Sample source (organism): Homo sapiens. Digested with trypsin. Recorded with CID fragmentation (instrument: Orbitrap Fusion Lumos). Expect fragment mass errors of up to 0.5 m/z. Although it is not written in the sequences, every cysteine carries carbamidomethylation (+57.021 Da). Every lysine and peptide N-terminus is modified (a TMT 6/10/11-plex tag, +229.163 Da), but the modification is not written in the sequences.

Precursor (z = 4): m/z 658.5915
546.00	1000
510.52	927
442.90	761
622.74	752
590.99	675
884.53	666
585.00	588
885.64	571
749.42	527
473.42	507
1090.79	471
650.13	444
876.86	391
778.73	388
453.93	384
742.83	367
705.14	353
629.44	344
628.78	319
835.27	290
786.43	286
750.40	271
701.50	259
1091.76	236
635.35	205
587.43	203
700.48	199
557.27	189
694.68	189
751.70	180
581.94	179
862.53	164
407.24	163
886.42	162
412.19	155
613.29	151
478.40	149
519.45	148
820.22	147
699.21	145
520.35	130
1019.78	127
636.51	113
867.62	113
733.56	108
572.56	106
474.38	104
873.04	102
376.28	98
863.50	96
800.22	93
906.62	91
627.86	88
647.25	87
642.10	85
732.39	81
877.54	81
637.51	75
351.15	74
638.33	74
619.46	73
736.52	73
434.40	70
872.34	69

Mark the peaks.
407.24 y3, 635.35 y5, 749.42 y6, 862.53 y7, 642.10 b9^2, 778.73 b12^2, 835.27 b13^2, 557.27 b13^3, 590.99 b14^3, 636.51 y5 isotope, 750.40 y6 isotope, 863.50 y7 isotope

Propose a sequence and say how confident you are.
HQPDHPDLLTGDLTLNDIMTR, probability 99%

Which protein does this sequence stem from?
Nuclear factor related to kappa-B-binding protein (NFRKB, Q6P4R8), residues 270 to 290.